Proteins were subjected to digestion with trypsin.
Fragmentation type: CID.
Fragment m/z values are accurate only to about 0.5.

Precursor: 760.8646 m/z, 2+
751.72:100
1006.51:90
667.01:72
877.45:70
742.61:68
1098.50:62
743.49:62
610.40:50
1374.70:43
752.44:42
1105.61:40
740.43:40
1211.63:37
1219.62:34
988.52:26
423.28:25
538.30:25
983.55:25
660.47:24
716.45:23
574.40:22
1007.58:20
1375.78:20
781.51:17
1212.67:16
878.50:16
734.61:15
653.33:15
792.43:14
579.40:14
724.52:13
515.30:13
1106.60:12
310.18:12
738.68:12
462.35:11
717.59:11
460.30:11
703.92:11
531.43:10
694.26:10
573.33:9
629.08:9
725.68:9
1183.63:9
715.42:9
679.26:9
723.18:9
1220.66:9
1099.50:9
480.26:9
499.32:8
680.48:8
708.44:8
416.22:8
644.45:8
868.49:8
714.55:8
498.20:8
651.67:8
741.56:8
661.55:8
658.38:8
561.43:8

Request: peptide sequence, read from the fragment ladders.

Precursor m/z 760.8646, charge 2+, neutral mass 1519.715 Da.

With water plus a proton (19.018) as the starting point, the y ladder from the C-terminus reads:
y2 310.18: +291.16 = a gap that may be C(+57.02) + M, or K/Q + Y (this step gives no order)
y3 423.28: +113.10 = L/I
y4 538.30: +115.02 = D
y5 653.33: +115.03 = D
y6 740.43: +87.10 = S
y7 877.45: +137.02 = H
y8 1006.51: +129.06 = E
y9 1105.61: +99.10 = V
y10 1219.62: +114.01 = N
Step from the last y ion to MH+: 301.10 = a gap that may be D + W (this step gives no order)

b ions, from the N-terminus, starting at a proton (1.007):
b(n) 416.22: +415.21 = unidentified residues
b(n) 515.30: +99.08 = V
b(n) 644.45: +129.15 = E
b(n) 781.51: +137.06 = H
b(n) 868.49: +86.98 = S
b(n) 983.55: +115.06 = D
b(n) 1098.50: +114.95 = D
b(n) 1211.63: +113.13 = L/I
b(n) 1374.70: +163.07 = Y
Spacing between the final b ion and MH+ minus water: 128.01 = K/Q

Combined: [301.10]NVEHSDDLY(K/Q). These steps give only the mass of each gap. I and L are not distinguished.

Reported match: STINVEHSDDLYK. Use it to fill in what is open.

Gap 301.10 -> STI (301.164)
Peptide mass: 1519.715 Da (calculated).

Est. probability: 0.99
Matched peaks: 310.18 (y2 +YK) | 423.28 (y3 +L) | 538.30 (y4 +D) | 653.33 (y5 +D) | 740.43 (y6 +S) | 877.45 (y7 +H) | 1006.51 (y8 +E) | 1105.61 (y9 +V) | 1219.62 (y10 +N) | 610.40 (y10^2) | 667.01 (y11^2 +I) | 416.22 (b4) | 515.30 (b5 +V) | 644.45 (b6 +E) | 781.51 (b7 +H) | 868.49 (b8 +S) | 983.55 (b9 +D) | 1098.50 (b10 +D) | 1211.63 (b11 +L) | 1374.70 (b12 +Y) | 988.52 (y8-H2O) | 498.20 (b5-NH3) | 1183.63 (a11) | 751.72 (prec-H2O^2) | 741.56 (y6 iso1) | 878.50 (y7 iso1) | 1007.58 (y8 iso1) | 1099.50 (b10 iso1) | 1106.60 (y9 iso1) | 1212.67 (b11 iso1) | 1220.66 (y10 iso1) | 1375.78 (b12 iso1)